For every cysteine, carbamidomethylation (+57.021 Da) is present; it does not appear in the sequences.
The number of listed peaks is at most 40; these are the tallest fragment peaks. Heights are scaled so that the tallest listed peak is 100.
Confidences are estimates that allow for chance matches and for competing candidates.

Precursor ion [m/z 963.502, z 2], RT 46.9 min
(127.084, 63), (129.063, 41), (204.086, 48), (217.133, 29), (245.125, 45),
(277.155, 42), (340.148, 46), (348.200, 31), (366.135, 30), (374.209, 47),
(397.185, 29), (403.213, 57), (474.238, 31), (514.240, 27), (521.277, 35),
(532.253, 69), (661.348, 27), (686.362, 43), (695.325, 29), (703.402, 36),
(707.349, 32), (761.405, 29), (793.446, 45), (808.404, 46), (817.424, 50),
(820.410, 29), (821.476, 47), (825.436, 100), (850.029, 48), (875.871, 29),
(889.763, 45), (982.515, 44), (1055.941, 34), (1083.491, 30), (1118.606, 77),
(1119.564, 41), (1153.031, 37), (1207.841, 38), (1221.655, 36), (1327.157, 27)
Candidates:
* IYPFWTPDIPLSSYVK	high, 90%
Monoisotopic mass: 1924.9975 Da; Matched intensity: 28%; Bond coverage: 5 of 15; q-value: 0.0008; Protein: Tetratricopeptide repeat protein 38 (TTC38, Q5R3I4); Residues: 168-183; Organism: Homo sapiens; Neutral mass: 1924.989 Da; Residues the ladder does not order: I1-Y2, W5-T6, P7-I9, P10-K16
Annotated peaks:
- 793.446: y7
- 1118.606: y10
- 825.436: y14++
- 277.155: b2
- 374.209: b3
- 521.277: b4
- 808.404: b6
- 532.253: PFWT internal

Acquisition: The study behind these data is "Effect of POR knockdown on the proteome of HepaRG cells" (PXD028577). Material from Homo sapiens was analysed. Recorded for this sample: strain: HepaRG; material: differentiated HepaRG cells. Cleaved with trypsin. Instrument used: 6550 iFunnel Q-TOF LC/MS.